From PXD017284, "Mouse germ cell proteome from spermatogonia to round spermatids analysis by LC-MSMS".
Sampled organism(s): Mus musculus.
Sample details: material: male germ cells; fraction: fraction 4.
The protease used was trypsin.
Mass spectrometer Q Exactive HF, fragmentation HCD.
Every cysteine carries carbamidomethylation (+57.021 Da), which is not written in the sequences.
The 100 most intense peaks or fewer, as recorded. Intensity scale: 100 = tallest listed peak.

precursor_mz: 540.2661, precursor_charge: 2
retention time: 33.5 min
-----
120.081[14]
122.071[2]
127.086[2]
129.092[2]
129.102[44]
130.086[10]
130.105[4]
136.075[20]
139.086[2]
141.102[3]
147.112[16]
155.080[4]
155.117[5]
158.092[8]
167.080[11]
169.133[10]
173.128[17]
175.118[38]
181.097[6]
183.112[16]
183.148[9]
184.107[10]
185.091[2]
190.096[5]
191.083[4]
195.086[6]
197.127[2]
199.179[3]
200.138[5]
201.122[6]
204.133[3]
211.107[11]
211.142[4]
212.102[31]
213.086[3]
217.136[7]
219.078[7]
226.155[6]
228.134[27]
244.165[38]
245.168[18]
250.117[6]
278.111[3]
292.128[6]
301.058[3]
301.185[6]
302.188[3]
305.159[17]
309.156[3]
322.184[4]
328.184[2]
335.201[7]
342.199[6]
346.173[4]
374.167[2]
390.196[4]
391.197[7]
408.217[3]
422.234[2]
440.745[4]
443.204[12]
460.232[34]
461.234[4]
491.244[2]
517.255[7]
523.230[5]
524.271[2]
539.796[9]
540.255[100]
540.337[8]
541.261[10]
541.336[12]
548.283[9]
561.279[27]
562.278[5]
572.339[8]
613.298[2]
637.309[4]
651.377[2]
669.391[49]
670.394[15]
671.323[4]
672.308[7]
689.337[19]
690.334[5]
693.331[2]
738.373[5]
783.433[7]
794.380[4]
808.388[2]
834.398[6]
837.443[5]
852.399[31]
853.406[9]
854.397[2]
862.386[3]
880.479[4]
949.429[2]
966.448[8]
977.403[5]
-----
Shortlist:
1. LNYQTPGMR (confidence 99%)
PTMs: none | Chemical formula: C46H74N14O14S | Calculated monoisotopic mass: 1078.5230 Da | Share of listed intensity explained: 29% | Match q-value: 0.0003 | Protein: Receptor-type tyrosine-protein phosphatase F (Ptprf, A2A8L5) | Neutral mass: 1078.518 Da
Peaks accounted for: 136.075 = Y immonium | 158.092 = y1-NH3 | 175.118 = y1 | 200.138 = a2 | 211.107 = b2-NH3 | 228.134 = b2 | 374.167 = b3-NH3 | 391.197 = b3 | 443.204 = y4-NH3 | 460.232 = y4 | 461.234 = y4 isotope | 561.279 = y5 | 562.278 = y5 isotope | 671.323 = y6-H2O | 672.308 = y6-NH3 | 689.337 = y6 | 690.334 = y6 isotope | 834.398 = y7-H2O | 852.399 = y7 | 853.406 = y7 isotope | 966.448 = y8